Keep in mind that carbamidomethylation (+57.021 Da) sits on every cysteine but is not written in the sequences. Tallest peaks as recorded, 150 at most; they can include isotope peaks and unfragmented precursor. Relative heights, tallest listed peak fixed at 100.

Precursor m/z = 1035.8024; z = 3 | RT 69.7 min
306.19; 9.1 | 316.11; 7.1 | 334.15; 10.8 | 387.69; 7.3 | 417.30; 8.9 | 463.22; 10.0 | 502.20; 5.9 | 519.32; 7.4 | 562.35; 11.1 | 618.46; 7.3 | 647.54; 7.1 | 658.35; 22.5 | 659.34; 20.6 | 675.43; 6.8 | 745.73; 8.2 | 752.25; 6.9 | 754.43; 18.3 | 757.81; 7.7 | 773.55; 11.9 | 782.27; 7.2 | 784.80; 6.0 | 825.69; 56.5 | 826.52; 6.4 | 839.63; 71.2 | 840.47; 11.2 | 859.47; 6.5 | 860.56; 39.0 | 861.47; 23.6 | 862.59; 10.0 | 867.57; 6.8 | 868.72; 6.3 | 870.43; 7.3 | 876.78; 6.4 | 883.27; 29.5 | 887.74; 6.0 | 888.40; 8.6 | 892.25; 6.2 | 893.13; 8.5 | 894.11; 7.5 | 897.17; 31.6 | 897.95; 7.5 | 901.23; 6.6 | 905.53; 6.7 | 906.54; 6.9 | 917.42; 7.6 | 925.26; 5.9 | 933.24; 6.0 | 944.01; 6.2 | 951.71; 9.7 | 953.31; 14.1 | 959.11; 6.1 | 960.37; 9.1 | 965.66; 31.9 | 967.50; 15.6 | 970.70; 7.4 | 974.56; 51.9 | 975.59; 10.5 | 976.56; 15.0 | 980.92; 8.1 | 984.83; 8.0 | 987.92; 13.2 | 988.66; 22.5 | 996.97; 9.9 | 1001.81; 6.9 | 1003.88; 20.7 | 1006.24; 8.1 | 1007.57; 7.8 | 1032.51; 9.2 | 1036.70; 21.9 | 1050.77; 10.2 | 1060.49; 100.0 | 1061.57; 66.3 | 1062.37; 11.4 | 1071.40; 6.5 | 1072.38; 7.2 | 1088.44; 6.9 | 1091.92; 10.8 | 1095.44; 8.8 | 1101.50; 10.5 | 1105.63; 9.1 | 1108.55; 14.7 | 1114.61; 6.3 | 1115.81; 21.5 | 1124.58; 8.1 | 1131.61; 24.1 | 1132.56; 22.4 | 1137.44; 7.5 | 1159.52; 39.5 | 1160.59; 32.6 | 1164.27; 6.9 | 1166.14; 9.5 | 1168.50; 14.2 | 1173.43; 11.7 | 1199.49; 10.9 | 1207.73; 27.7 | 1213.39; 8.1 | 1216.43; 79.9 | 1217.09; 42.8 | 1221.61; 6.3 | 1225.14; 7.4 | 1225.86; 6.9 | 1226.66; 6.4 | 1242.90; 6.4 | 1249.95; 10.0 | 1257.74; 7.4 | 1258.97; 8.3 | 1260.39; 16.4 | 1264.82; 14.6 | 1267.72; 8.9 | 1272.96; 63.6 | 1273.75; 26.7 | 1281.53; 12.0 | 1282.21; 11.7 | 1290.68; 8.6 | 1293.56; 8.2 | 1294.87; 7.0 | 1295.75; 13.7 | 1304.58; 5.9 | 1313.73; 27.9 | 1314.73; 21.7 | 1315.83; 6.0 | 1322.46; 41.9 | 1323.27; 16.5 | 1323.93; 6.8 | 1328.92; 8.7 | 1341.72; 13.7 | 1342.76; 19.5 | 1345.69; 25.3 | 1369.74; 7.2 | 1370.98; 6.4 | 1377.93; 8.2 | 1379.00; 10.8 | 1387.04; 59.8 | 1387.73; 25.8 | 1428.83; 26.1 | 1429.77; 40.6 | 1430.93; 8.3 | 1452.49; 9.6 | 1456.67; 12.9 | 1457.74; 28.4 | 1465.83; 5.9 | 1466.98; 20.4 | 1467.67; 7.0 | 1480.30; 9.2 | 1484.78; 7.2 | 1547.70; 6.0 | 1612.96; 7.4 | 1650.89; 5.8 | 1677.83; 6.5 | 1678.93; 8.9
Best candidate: none found
Precursor neutral mass: 3104.385 Da

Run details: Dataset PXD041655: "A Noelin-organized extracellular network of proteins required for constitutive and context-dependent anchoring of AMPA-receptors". The study's record names Mus musculus and Rattus norvegicus. Conditions of this sample: method: Orbitrap Elite, nanoLC-MS/MS, CID top-10, positive; genotype: wild type; treatment: affinity purification with anti-GluA1-4 antibody mix. For digestion, trypsin was used. The fragments were produced by CID. Fragment masses are of low resolution, good to about 0.5 m/z.